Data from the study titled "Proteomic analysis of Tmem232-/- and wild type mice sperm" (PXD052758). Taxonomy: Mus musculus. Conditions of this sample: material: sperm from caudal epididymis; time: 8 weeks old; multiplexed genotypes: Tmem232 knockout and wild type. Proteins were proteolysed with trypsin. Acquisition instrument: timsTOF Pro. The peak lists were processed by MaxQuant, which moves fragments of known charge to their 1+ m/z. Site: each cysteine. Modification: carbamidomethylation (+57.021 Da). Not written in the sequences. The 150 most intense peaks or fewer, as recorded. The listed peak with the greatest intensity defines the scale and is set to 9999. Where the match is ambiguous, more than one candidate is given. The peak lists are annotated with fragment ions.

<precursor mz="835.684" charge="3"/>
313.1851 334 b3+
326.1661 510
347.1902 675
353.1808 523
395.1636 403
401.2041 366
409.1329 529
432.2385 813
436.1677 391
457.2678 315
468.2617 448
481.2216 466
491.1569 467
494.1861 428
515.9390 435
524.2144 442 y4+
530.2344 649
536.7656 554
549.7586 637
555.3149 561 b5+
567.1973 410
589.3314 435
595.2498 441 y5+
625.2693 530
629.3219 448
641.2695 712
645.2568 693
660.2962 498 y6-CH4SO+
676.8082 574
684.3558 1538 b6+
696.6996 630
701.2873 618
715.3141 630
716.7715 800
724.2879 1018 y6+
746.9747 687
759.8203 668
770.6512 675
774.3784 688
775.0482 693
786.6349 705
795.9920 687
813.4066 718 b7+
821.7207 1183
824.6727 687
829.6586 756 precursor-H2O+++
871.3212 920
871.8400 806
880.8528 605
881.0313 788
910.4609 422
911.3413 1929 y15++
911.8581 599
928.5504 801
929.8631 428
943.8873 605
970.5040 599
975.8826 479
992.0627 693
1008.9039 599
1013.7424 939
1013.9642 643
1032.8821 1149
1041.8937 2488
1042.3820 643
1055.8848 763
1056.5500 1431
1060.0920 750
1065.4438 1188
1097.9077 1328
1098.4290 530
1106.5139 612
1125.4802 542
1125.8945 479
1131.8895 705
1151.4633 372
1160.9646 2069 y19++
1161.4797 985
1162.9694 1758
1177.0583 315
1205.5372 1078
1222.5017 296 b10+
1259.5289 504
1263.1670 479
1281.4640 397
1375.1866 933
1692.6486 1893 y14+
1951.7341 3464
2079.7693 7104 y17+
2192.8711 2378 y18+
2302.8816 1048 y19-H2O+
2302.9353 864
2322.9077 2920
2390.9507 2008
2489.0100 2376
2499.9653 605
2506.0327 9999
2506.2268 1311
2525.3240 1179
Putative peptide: IAQLEEELEEEQGNMEAM(+15.99)SDR and a potassium ion in place of a proton (+37.956 Da), position not fixed by the fragments
Estimated confidence: highly likely, 90%
Neutral mass: 2504.030 Da